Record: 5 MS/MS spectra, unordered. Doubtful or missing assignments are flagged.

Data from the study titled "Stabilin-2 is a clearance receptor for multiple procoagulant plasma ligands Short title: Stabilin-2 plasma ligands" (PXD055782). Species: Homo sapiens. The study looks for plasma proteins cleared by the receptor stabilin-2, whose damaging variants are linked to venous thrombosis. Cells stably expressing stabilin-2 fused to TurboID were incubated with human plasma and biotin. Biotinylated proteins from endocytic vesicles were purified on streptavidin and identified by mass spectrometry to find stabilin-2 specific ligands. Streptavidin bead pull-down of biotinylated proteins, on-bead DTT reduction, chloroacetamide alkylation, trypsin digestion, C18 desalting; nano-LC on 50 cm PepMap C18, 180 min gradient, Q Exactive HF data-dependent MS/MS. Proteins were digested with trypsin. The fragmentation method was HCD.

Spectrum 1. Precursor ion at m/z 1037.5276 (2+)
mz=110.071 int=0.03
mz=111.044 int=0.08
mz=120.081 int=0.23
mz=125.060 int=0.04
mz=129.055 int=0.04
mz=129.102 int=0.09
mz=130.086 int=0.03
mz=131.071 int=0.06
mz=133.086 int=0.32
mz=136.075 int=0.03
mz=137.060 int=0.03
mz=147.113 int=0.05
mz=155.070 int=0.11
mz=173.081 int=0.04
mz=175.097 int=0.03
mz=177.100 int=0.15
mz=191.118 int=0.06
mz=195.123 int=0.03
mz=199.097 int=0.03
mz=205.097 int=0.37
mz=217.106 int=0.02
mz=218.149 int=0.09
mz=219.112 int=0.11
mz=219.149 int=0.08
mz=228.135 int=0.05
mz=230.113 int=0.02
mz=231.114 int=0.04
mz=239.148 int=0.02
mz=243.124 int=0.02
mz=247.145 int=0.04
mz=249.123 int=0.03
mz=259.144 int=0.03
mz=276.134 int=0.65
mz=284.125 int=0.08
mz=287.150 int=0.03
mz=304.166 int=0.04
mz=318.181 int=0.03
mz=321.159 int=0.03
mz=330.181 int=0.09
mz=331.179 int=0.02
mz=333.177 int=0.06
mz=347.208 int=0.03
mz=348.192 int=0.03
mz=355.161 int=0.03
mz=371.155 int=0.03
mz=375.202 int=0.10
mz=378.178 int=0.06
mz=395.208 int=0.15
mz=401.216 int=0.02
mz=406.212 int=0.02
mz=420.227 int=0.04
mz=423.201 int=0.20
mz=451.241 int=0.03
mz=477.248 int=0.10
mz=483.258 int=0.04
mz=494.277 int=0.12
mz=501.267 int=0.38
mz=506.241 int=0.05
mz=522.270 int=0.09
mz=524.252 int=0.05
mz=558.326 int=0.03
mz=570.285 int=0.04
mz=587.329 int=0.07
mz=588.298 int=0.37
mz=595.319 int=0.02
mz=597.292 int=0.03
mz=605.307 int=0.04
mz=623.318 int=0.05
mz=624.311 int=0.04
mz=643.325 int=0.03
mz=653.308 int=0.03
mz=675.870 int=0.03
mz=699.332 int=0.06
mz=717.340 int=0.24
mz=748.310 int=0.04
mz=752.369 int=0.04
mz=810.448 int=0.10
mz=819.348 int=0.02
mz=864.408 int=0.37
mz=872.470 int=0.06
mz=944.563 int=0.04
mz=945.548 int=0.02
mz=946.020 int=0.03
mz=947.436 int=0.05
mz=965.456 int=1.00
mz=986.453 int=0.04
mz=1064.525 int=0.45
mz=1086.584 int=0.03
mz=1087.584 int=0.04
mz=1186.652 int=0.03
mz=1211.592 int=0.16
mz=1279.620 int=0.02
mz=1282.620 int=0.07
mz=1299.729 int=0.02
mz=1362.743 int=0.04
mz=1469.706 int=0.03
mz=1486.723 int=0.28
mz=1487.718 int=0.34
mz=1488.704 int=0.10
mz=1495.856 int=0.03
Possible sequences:
* TNKSRGFAFVTFESPADAK selected as M+1 - very strong, 99%
Measured neutral mass: 2073.041 Da (M+1 peak)
Order not fixed by the main ion series: T1-R5, G6-F7, P15-A16
Identified fragments: y1 147.113, y2 218.149, y3 333.177, y5 501.267, y6 588.298, y7 717.340, y8 864.408, y9 965.456, y10 1064.525, y11 1211.592, y12 1282.620, y14 1486.723, b5 587.329, y1-H2O 129.102, y1-NH3 130.086, y5-H2O 483.258, y6-H2O 570.285, y7-H2O 699.332, y10-NH3^2 524.252, y11-H2O^2 597.292, FA-CO internal 191.118, GF internal 205.097, FA internal 219.112, FV-CO internal 219.149, TF-H2O internal 231.114, FV internal 247.145, TF internal 249.123, GFA internal 276.134, PAD internal 284.125, AFV internal 318.181, FVT-H2O internal 330.181, FVT internal 348.192, PADA internal 355.161, SPAD internal 371.155, GFAF internal 423.201, immonium F 120.081, y14 13C 1487.718

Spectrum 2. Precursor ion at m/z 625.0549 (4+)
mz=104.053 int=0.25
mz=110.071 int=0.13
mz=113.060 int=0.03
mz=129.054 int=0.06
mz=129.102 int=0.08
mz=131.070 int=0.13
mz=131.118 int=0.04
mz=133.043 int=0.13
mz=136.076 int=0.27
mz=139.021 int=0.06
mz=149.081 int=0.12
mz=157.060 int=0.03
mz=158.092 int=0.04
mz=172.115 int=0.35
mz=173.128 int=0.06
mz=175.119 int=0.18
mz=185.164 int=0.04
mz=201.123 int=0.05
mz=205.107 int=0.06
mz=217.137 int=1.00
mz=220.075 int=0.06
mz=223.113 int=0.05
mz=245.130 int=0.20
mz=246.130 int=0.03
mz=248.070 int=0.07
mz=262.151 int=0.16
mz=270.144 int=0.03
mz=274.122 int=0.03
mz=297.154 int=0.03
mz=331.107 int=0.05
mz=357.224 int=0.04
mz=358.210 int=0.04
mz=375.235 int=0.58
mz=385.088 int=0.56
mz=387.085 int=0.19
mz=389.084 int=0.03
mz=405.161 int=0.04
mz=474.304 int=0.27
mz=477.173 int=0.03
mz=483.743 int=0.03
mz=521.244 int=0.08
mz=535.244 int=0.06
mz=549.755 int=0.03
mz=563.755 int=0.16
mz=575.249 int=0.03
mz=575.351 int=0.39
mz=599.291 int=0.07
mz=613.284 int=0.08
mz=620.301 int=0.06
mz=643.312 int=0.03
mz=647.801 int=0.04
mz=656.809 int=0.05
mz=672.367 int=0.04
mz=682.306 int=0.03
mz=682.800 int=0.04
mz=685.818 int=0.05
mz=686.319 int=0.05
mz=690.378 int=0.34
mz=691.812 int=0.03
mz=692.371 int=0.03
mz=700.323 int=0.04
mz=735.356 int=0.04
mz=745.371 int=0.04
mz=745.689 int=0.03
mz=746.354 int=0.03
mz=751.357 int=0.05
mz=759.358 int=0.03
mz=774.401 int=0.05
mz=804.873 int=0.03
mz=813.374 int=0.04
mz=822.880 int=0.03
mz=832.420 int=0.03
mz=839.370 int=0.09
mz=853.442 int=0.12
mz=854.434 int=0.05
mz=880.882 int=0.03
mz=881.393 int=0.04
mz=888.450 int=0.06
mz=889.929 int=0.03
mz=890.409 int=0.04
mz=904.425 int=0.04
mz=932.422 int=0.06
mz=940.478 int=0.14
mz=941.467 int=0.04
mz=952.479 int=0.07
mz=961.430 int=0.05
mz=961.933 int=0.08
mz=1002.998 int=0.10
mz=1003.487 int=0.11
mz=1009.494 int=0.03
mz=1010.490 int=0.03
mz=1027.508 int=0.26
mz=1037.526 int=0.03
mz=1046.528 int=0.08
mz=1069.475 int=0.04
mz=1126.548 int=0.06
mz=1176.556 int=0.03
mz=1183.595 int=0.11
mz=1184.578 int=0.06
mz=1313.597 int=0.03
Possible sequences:
* MIC(cam)STQLDRAHGVSSYDTVISR selected as M+1 - very strong, 99%
Measured neutral mass: 2496.190 Da (M+1 peak)
Order not fixed by the main ion series: M1-I2, L7-D8, R9-A10
Identified fragments: y1 175.119, y2 262.151, y3 375.235, y4 474.304, y5 575.351, y6 690.378, y7 853.442, y8 940.478, y9 1027.508, y11 1183.595, y14^2 774.401, y16^2 888.450, y17^2 952.479, y18^2 1002.998, y19^2 1046.528, y20^2 1126.548, y20^3 751.357, b2 245.130, b3 405.161, b10 1176.556, b11 1313.597, b12^2 685.818, b13^2 735.356, b17^2 961.430, b20^3 745.689, y1-NH3 158.092, y3-H2O 357.224, y3-NH3 358.210, y6-H2O 672.367, y9-H2O 1009.494, y9-NH3 1010.490, y19-H2O^2 1037.526, b15-H2O^2 813.374, a2 217.137, precursor-H2O^4 620.301, TV-CO internal 173.128, TV internal 201.123, C(cam)S-CO internal 220.075, C(cam)S internal 248.070, IC(cam) internal 274.122, C(cam)STQ internal 477.173, immonium M 104.053, immonium H 110.071, immonium C(cam) 133.043, immonium Y 136.076, b12^2 13C 686.319, b17^2 13C 961.933

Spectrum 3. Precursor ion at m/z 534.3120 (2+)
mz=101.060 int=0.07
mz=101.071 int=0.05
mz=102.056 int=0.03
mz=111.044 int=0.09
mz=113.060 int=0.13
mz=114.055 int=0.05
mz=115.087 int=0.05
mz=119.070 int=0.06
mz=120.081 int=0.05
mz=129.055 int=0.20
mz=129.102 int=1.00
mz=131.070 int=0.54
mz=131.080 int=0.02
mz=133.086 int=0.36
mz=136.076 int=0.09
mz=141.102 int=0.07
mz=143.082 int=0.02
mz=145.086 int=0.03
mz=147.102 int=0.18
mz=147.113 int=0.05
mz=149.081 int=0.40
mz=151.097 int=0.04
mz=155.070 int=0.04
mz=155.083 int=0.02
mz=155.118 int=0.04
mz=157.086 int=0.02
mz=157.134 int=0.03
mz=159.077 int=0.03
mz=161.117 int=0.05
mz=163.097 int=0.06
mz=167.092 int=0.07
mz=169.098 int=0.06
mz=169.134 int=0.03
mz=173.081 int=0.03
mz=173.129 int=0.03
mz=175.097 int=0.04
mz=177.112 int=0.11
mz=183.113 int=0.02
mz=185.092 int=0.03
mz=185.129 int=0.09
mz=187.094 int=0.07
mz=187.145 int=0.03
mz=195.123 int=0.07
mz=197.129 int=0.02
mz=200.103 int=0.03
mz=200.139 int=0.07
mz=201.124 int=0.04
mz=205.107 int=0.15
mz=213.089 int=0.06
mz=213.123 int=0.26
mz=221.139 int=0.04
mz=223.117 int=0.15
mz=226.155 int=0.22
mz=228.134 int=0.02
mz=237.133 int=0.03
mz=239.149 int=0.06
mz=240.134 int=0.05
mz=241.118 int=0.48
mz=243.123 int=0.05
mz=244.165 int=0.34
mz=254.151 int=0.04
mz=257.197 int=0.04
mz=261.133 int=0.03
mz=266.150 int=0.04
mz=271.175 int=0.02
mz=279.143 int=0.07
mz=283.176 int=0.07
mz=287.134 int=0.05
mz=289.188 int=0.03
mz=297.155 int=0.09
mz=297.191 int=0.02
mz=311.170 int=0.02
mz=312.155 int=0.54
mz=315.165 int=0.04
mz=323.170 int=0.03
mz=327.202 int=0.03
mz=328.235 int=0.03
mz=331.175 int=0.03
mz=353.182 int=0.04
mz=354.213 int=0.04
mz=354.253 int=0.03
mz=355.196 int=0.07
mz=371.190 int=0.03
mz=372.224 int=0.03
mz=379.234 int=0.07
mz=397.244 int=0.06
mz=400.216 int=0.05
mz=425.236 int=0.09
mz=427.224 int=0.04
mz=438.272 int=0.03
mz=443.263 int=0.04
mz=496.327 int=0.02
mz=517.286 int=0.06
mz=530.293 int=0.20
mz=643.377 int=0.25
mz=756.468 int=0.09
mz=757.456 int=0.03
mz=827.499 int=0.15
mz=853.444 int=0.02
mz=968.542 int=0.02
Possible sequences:
* (+26)-VDALLSAQPK - moderate, 80%
* none of these - very weak, 20%
Measured neutral mass: 1066.609 Da
Identified fragments: y1 147.113, y2 244.165, y3 372.224, y4 443.263, y5 530.293, y6 643.377, y7 756.468, y8 827.499, b2 241.118, b3 312.155, b4 425.236, y1-H2O 129.102, y2-H2O 226.155, y3-H2O 354.213, y3-NH3 355.196, a2 213.123, a4 397.244, SAQ internal 287.134, AQP internal 297.155, LSAQ internal 400.216, immonium Q 101.071

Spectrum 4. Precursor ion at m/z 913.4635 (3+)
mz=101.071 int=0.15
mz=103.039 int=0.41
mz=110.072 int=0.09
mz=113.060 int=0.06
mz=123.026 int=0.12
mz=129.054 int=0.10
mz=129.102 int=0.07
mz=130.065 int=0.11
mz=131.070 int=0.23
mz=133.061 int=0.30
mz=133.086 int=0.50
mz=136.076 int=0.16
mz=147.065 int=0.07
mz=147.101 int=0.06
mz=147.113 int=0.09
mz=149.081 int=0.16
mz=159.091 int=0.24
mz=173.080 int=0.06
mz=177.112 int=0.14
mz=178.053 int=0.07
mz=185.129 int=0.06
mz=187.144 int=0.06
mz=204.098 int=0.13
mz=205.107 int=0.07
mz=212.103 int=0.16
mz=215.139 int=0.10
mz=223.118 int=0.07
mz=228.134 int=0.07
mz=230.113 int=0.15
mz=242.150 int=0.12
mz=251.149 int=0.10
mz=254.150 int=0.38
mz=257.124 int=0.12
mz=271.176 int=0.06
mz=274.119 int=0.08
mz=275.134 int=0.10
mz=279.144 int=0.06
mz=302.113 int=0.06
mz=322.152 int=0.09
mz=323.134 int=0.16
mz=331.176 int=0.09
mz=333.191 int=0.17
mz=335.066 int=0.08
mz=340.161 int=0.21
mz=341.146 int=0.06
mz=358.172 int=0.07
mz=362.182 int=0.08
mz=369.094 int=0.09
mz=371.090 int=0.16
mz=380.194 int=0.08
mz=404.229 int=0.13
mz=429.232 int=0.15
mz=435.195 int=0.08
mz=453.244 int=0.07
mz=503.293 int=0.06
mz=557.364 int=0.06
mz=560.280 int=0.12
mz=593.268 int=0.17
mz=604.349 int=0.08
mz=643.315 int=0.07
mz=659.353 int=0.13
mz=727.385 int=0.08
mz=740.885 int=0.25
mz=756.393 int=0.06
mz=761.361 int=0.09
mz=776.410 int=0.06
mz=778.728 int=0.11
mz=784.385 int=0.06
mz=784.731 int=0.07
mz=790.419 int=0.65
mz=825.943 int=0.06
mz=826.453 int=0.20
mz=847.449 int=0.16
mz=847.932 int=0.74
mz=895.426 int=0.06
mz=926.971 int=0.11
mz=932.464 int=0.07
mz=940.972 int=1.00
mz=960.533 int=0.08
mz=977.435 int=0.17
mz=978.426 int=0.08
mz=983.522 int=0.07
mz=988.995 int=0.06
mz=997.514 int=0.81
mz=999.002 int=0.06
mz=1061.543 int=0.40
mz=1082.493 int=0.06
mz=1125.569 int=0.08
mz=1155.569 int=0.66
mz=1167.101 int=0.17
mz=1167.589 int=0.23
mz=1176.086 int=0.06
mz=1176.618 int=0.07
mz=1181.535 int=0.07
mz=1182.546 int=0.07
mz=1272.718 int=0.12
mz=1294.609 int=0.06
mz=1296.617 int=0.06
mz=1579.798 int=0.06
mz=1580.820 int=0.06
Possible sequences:
* NKPGVYTK(cam)VC(cam)NYVNWIQQTIAAN - moderate, 65%
* none of these - very weak, 35%
Measured neutral mass: 2737.369 Da
Identified fragments: y1 133.061, y2 204.098, y3 275.134, b6 659.353, b13 1580.820, b14^2 847.932, b15^2 940.972, b16^2 997.514, b17^2 1061.543, b18^2 1125.569, b19^2 1176.086, y7-H2O 727.385, b4-NH3 380.194, b15-NH3^2 932.464, b16-NH3^2 988.995, b19-H2O^2 1167.101, b19-NH3^2 1167.589, PGV internal 254.150, QQT-H2O internal 340.161, QQT internal 358.172, immonium Q 101.071, immonium Y 136.076, immonium W 159.091

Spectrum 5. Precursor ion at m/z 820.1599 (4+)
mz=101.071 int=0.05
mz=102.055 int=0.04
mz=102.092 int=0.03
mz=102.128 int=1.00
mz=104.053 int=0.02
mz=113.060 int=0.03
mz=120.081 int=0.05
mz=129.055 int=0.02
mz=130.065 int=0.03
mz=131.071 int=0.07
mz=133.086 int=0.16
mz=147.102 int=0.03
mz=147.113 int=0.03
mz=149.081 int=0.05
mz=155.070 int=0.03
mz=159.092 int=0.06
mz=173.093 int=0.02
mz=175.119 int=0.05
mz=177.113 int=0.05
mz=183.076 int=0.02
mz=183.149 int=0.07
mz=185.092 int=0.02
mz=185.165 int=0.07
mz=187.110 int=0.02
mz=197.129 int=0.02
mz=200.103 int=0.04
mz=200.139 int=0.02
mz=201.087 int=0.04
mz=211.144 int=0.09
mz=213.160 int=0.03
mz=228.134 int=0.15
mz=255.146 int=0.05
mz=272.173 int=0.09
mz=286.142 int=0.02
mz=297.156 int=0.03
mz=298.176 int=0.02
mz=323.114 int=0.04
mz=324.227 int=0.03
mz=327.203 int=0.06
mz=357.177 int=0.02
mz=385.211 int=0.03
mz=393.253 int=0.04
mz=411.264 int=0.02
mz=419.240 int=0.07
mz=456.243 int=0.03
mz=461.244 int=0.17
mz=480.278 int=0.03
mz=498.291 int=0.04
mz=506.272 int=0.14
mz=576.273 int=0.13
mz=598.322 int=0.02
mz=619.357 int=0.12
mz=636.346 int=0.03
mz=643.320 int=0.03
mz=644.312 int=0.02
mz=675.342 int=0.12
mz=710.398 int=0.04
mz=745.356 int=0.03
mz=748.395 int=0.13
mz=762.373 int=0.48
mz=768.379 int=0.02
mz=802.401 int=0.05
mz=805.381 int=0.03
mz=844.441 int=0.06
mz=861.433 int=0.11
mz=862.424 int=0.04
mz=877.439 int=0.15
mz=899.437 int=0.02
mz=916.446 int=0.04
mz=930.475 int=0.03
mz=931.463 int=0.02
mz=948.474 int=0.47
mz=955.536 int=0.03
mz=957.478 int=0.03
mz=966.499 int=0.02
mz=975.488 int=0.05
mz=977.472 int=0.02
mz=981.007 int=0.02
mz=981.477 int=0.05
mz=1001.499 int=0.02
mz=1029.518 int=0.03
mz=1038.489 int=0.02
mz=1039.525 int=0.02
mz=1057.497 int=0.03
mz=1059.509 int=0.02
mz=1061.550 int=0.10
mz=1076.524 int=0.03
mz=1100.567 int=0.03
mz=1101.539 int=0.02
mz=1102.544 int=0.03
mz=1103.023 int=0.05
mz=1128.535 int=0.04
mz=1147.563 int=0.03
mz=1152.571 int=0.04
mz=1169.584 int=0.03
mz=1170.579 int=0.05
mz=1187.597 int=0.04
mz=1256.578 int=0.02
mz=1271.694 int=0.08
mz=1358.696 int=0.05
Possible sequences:
* IVGDLAQFMVQN(deam)GLSRAEAEAQAEELSFPR - moderate, 75%
* IVGDLAQFMVQNGLSR(cit)AEAEAQAEELSFPR - very weak, 10%
* none of these - very weak, 15%
Measured neutral mass: 3276.610 Da
Identified fragments (best match): y1 175.119, y2 272.173, y3 419.240, y4 506.272, y5 619.357, y6 748.395, y7 877.439, y8 948.474, y9 1076.524, y10 1147.563, y18^2 981.007, y19^2 1038.489, y20^2 1102.544, y21^3 768.379, b2 213.160, b4 385.211, b5 498.291, b8 844.441, b9 975.488, b19^2 1001.499, b21^2 1101.539, y2-NH3 255.146, y8-H2O 930.475, y8-NH3 931.463, y9-NH3 1059.509, y19-H2O^2 1029.518, b5-H2O 480.278, b9-H2O 957.478, b20-NH3^2 1057.497, a2 185.165, GDLA internal 357.177, immonium Q 101.071, immonium E 102.055, immonium M 104.053, immonium F 120.081